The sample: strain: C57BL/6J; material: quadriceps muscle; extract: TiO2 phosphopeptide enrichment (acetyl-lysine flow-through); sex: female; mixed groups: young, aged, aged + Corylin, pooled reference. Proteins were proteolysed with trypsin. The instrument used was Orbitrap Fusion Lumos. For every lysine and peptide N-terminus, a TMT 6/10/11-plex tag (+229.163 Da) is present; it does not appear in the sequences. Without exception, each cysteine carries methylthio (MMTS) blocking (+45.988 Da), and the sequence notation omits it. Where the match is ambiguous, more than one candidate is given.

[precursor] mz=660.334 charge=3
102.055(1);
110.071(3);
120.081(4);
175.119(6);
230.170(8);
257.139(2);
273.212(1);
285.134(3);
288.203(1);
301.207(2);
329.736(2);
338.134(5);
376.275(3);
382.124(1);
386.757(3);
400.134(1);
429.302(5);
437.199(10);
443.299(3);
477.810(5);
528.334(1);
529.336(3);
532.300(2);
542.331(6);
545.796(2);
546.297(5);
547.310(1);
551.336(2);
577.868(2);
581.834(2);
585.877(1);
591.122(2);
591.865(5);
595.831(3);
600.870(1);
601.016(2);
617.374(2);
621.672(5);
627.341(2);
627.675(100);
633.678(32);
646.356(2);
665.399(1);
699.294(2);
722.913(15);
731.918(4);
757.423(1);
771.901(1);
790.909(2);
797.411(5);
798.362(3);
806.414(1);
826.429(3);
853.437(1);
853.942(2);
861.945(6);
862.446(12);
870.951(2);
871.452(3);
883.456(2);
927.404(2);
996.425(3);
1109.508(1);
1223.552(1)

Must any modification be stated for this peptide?
Yes, the peptide carries phosphorylation on S5.

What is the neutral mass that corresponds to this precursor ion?
1977.980 Da, which is the difference m/z − 1.00728 multiplied by 3.

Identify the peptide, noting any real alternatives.
AKNLS[Phospho]EVFDCIR, 99%

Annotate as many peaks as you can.
- E immonium, 102.055
- F immonium, 120.081
- y1, 175.119
- cleaved tag, 230.170
- a1, 273.212
- y2, 288.203
- b1, 301.207
- b2++, 329.736
- b3++, 386.757
- y3, 437.199
- b4++, 443.299
- b5-H3PO4++, 477.810
- b6-H3PO4++, 542.331
- b7-H3PO4++, 591.865
- precursor-H3PO4+++, 627.675
- b8-H3PO4++, 665.399
- y5, 699.294
- b9-H3PO4++, 722.913
- b9++, 771.901
- y11-H3PO4++, 790.909
- b10-H3PO4++, 797.411
- y6, 798.362
- y7, 927.404
- y8-H3PO4, 996.425
- y9-H3PO4, 1109.508
- y10-H3PO4, 1223.552

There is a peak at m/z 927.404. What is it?
That's y7 at m/z 927.404, in other words the last 7 residues (EVFDCIR), charge 1+.